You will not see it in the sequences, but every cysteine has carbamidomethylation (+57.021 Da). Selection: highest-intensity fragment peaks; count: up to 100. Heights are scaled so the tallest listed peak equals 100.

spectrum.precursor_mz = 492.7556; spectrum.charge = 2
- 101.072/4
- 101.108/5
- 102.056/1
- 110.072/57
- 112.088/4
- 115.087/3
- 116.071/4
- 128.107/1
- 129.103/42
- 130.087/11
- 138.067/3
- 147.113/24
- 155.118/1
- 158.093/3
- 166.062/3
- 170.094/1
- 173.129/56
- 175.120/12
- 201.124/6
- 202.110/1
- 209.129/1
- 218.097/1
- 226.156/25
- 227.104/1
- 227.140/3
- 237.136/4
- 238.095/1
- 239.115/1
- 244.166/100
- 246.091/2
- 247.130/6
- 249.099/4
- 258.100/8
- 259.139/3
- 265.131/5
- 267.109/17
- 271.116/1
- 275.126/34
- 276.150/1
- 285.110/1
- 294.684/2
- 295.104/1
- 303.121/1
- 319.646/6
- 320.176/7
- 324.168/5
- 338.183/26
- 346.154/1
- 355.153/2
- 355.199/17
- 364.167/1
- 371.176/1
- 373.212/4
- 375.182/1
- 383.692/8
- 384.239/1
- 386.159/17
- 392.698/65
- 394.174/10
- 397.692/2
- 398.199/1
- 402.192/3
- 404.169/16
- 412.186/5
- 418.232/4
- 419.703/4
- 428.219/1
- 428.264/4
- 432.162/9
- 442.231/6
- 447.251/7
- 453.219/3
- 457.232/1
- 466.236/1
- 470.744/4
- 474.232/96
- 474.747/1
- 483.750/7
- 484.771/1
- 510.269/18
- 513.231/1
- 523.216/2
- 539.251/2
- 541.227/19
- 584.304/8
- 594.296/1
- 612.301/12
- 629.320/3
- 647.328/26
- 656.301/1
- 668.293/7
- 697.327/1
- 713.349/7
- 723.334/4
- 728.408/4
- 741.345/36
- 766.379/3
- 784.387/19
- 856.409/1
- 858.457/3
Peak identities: 147.113: y1; 244.166: y2; 373.212: y3; 510.269: y4; 647.328: y5; 324.168: y5++; 784.387: y6; 392.698: y6++; 442.231: y7++; 201.124: b2; 338.183: b3; 612.301: b5; 741.345: b6; 371.176: b6++; 419.703: b7++; 129.103: y1-H2O; 130.087: y1-NH3; 226.156: y2-H2O; 227.140: y2-NH3; 355.199: y3-H2O; 629.320: y5-H2O; 766.379: y6-H2O; 383.692: y6-H2O++; 320.176: b3-H2O; 457.232: b4-H2O; 594.296: b5-H2O; 723.334: b6-H2O; 173.129: a2; 584.304: a5; 713.349: a6; 483.750: p-H2O++; 227.104: int(EP); 237.136: int(VH); 239.115: int(HE-CO); 247.130: int(HH-CO); 249.099: int(HE-H2O); 267.109: int(HE); 275.126: int(HH); 386.159: int(HHE-H2O); 404.169: int(HHE); 412.186: int(HHH); 541.227: int(HHHE); 101.108: imm. K; 102.056: imm. E; 110.072: imm. H
Sequence: TVHHHEPK [confident]
Modified residues: none | Formula: C43H65N15O12 | Theoretical neutral mass: 983.4937 Da | Precursor mass error: +3.0 ppm | Bond coverage: 7 of 7 | Source protein: AT-rich interactive domain-containing protein 4A (ARID4A, P29374) | Protein positions: 409-416 | Organism: Homo sapiens | Observed mass: 983.497 Da

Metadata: The sample comes from Homo sapiens. Experimental condition: material: cell line; strain: A2780. The proteins had been digested by trypsin. Fragmentation mode: HCD.